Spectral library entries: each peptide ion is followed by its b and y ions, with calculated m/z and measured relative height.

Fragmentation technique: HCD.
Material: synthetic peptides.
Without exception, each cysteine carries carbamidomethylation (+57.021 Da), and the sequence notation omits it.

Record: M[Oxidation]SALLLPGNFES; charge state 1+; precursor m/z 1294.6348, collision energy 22
m/z: 235.075 Int.: 1 (b_2)
m/z: 306.112 Int.: 1 (b_3)
m/z: 419.196 Int.: 1 (b_4)
m/z: 496.204 Int.: 1 (y_4)
m/z: 532.280 Int.: 6 (b_5)
m/z: 645.364 Int.: 19 (b_6)
m/z: 650.278 Int.: 100 (y_6)
m/z: 742.417 Int.: 1 (b_7)
m/z: 763.362 Int.: 17 (y_7)
m/z: 799.438 Int.: 1 (b_8)
m/z: 876.446 Int.: 4 (y_8)
m/z: 913.481 Int.: 3 (b_9)
m/z: 989.530 Int.: 2 (y_9)
m/z: 1060.550 Int.: 6 (b_10)
m/z: 1060.567 Int.: 6 (y_10)
m/z: 1189.592 Int.: 5 (b_11)

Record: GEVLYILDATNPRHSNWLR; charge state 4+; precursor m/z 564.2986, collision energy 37
m/z: 175.119 Int.: 25 (y_1)
m/z: 187.071 Int.: 39 (b_2)
m/z: 286.140 Int.: 30 (b_3)
m/z: 533.289 Int.: 13 (y_8^2)
m/z: 588.325 Int.: 8 (y_4)
m/z: 590.310 Int.: 6 (y_9^2)
m/z: 640.834 Int.: 12 (y_10^2)
m/z: 675.357 Int.: 5 (y_5)
m/z: 675.371 Int.: 5 (b_6)
m/z: 676.353 Int.: 69 (y_11^2)
m/z: 733.866 Int.: 73 (y_12^2)
m/z: 790.408 Int.: 100 (y_13^2)
m/z: 790.415 Int.: 100 (b_14^2)
m/z: 812.416 Int.: 6 (y_6)
m/z: 846.950 Int.: 46 (y_14^2)
m/z: 928.482 Int.: 21 (y_15^2)

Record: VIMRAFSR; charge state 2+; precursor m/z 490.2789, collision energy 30
m/z: 175.119 Int.: 100 (y_1)
m/z: 213.160 Int.: 83 (b_2)
m/z: 262.151 Int.: 9 (y_2)
m/z: 318.682 Int.: 6 (y_5^2)
m/z: 344.200 Int.: 3 (b_3)
m/z: 384.203 Int.: 34 (y_6^2)
m/z: 409.219 Int.: 19 (y_3)
m/z: 440.745 Int.: 20 (y_7^2)
m/z: 480.257 Int.: 74 (y_4)
m/z: 500.301 Int.: 24 (b_4)
m/z: 571.338 Int.: 12 (b_5)
m/z: 636.358 Int.: 2 (y_5)
m/z: 767.398 Int.: 11 (y_6)
m/z: 805.439 Int.: 49 (b_7)

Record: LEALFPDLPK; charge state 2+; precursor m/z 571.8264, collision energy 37
m/z: 147.113 Int.: 13 (y_1)
m/z: 243.134 Int.: 100 (b_2)
m/z: 244.166 Int.: 85 (y_2)
m/z: 285.168 Int.: 2 (y_5^2)
m/z: 314.171 Int.: 46 (b_3)
m/z: 357.250 Int.: 20 (y_3)
m/z: 358.703 Int.: 2 (y_6^2)
m/z: 427.255 Int.: 2 (b_4)
m/z: 472.277 Int.: 4 (y_4)
m/z: 569.329 Int.: 49 (y_5)
m/z: 716.398 Int.: 21 (y_6)
m/z: 786.403 Int.: 1 (b_7)
m/z: 829.482 Int.: 4 (y_7)
m/z: 899.487 Int.: 1 (b_8)
m/z: 900.519 Int.: 11 (y_8)
m/z: 1029.562 Int.: 3 (y_9)

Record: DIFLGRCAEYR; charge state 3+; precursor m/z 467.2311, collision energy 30
m/z: 175.119 Int.: 4 (y_1)
m/z: 229.118 Int.: 9 (b_2)
m/z: 338.182 Int.: 15 (y_2)
m/z: 376.187 Int.: 2 (b_3)
m/z: 456.211 Int.: 21 (y_7^2)
m/z: 512.753 Int.: 26 (y_8^2)
m/z: 538.262 Int.: 1 (y_4)
m/z: 586.287 Int.: 100 (y_9^2)
m/z: 698.293 Int.: 2 (y_5)

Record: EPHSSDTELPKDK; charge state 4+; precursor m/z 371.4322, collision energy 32
m/z: 147.113 Int.: 22 (y_1)
m/z: 227.103 Int.: 2 (b_2)
m/z: 244.147 Int.: 18 (y_4^2)
m/z: 262.140 Int.: 35 (y_2)
m/z: 300.689 Int.: 6 (y_5^2)
m/z: 364.162 Int.: 2 (b_3)
m/z: 365.211 Int.: 1 (y_6^2)
m/z: 390.235 Int.: 21 (y_3)
m/z: 415.735 Int.: 6 (y_7^2)
m/z: 487.287 Int.: 100 (y_4)
m/z: 600.372 Int.: 24 (y_5)
m/z: 729.414 Int.: 8 (y_6)
m/z: 754.300 Int.: 1 (b_7)

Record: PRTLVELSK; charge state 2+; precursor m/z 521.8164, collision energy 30
m/z: 147.113 Int.: 83 (y_1)
m/z: 234.145 Int.: 85 (y_2)
m/z: 254.161 Int.: 5 (b_2)
m/z: 347.229 Int.: 26 (y_3)
m/z: 348.706 Int.: 15 (b_6^2)
m/z: 405.248 Int.: 12 (b_7^2)
m/z: 448.764 Int.: 4 (b_8^2)
m/z: 473.290 Int.: 7 (y_8^2)
m/z: 476.271 Int.: 7 (y_4)
m/z: 567.361 Int.: 22 (b_5)
m/z: 696.404 Int.: 100 (b_6)
m/z: 789.472 Int.: 13 (y_7)
m/z: 809.488 Int.: 73 (b_7)
m/z: 896.520 Int.: 54 (b_8)

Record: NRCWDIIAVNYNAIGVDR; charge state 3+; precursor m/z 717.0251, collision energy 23
m/z: 175.119 Int.: 14 (y_1)
m/z: 290.146 Int.: 17 (y_2)
m/z: 366.648 Int.: 3 (b_5^2)
m/z: 389.214 Int.: 8 (y_3)
m/z: 423.190 Int.: 21 (b_6^2)
m/z: 446.236 Int.: 75 (y_4)
m/z: 454.235 Int.: 7 (y_8^2)
m/z: 479.732 Int.: 47 (b_7^2)
m/z: 511.257 Int.: 9 (y_9^2)
m/z: 515.250 Int.: 100 (b_8^2)
m/z: 559.320 Int.: 44 (y_5)
m/z: 560.791 Int.: 14 (y_10^2)
m/z: 564.785 Int.: 31 (b_9^2)
m/z: 596.309 Int.: 2 (y_11^2)
m/z: 621.806 Int.: 18 (b_10^2)
m/z: 630.357 Int.: 34 (y_6)
m/z: 703.338 Int.: 38 (b_11^2)
m/z: 732.288 Int.: 20 (b_5)
m/z: 744.400 Int.: 77 (y_7)
m/z: 795.878 Int.: 42 (b_13^2)
m/z: 845.372 Int.: 74 (b_6)
m/z: 907.463 Int.: 58 (y_8)
m/z: 958.456 Int.: 40 (b_7)
m/z: 1021.506 Int.: 85 (y_9)
m/z: 1029.493 Int.: 67 (b_8)
m/z: 1120.575 Int.: 28 (y_10)
m/z: 1128.562 Int.: 23 (b_9)
m/z: 1191.612 Int.: 20 (y_11)
m/z: 1242.605 Int.: 12 (b_10)

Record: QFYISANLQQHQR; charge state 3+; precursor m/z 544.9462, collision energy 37
m/z: 175.119 Int.: 37 (y_1)
m/z: 220.622 Int.: 4 (y_3^2)
m/z: 276.134 Int.: 14 (b_2)
m/z: 303.178 Int.: 45 (y_2)
m/z: 348.680 Int.: 2 (y_5^2)
m/z: 405.222 Int.: 13 (y_6^2)
m/z: 439.198 Int.: 11 (b_3)
m/z: 440.236 Int.: 63 (y_3)
m/z: 462.244 Int.: 21 (y_7^2)
m/z: 497.762 Int.: 15 (y_8^2)
m/z: 541.279 Int.: 47 (y_9^2)
m/z: 552.282 Int.: 3 (b_4)
m/z: 568.295 Int.: 87 (y_4)
m/z: 597.821 Int.: 14 (y_10^2)
m/z: 696.354 Int.: 100 (y_5)
m/z: 809.438 Int.: 41 (y_6)
m/z: 923.481 Int.: 42 (y_7)
m/z: 994.518 Int.: 24 (y_8)
m/z: 1065.536 Int.: 3 (b_9)
m/z: 1081.550 Int.: 68 (y_9)
m/z: 1194.634 Int.: 4 (y_10)

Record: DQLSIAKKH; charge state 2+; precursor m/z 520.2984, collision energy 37
m/z: 156.077 Int.: 100 (y_1)
m/z: 244.093 Int.: 36 (b_2)
m/z: 284.172 Int.: 8 (y_2)
m/z: 357.177 Int.: 4 (b_3)
m/z: 398.756 Int.: 2 (y_7^2)
m/z: 412.267 Int.: 4 (y_3)
m/z: 444.209 Int.: 3 (b_4)
m/z: 483.304 Int.: 7 (y_4)
m/z: 596.388 Int.: 3 (y_5)
m/z: 683.420 Int.: 12 (y_6)
m/z: 796.504 Int.: 7 (y_7)

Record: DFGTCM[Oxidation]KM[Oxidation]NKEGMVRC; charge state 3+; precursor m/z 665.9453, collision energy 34
m/z: 179.048 Int.: 100 (y_1)
m/z: 263.103 Int.: 14 (b_2)
m/z: 320.124 Int.: 5 (b_3)
m/z: 335.150 Int.: 4 (y_2)
m/z: 421.172 Int.: 1 (b_4)
m/z: 434.218 Int.: 4 (y_3)
m/z: 565.258 Int.: 2 (y_4)
m/z: 570.752 Int.: 2 (y_9^2)
m/z: 622.280 Int.: 20 (y_5)
m/z: 634.799 Int.: 3 (y_10^2)
m/z: 708.317 Int.: 4 (y_11^2)
m/z: 751.323 Int.: 16 (y_6)
m/z: 788.332 Int.: 3 (y_12^2)
m/z: 838.856 Int.: 1 (y_13^2)
m/z: 867.367 Int.: 5 (y_14^2)
m/z: 879.418 Int.: 2 (y_7)

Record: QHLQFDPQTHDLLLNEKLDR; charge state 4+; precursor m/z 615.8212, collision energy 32
m/z: 175.119 Int.: 29 (y_1)
m/z: 266.125 Int.: 9 (b_2)
m/z: 379.209 Int.: 21 (b_3)
m/z: 387.709 Int.: 7 (y_6^2)
m/z: 403.230 Int.: 28 (y_3)
m/z: 444.251 Int.: 16 (y_7^2)
m/z: 455.921 Int.: 9 (y_11^3)
m/z: 507.267 Int.: 8 (b_4)
m/z: 531.325 Int.: 17 (y_4)
m/z: 564.641 Int.: 100 (y_14^3)
m/z: 614.848 Int.: 14 (y_10^2)
m/z: 660.367 Int.: 17 (y_5)
m/z: 683.378 Int.: 30 (y_11^2)
m/z: 730.849 Int.: 9 (b_12^2)
m/z: 733.902 Int.: 40 (y_12^2)
m/z: 769.363 Int.: 21 (b_6)
m/z: 774.410 Int.: 35 (y_6)
m/z: 787.392 Int.: 13 (b_13^2)
m/z: 797.931 Int.: 6 (y_13^2)
m/z: 846.457 Int.: 43 (y_14^2)
m/z: 866.416 Int.: 5 (b_7)
m/z: 887.495 Int.: 23 (y_7)
m/z: 1000.579 Int.: 7 (y_8)
m/z: 1113.663 Int.: 9 (y_9)
m/z: 1228.690 Int.: 8 (y_10)

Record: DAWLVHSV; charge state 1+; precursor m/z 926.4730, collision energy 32
m/z: 205.118 Int.: 3 (y_2)
m/z: 342.177 Int.: 89 (y_3)
m/z: 373.151 Int.: 100 (b_3)
m/z: 441.246 Int.: 17 (y_4)
m/z: 486.235 Int.: 67 (b_4)
m/z: 554.330 Int.: 7 (y_5)
m/z: 585.303 Int.: 20 (b_5)
m/z: 722.362 Int.: 20 (b_6)
m/z: 740.409 Int.: 4 (y_6)
m/z: 809.394 Int.: 11 (b_7)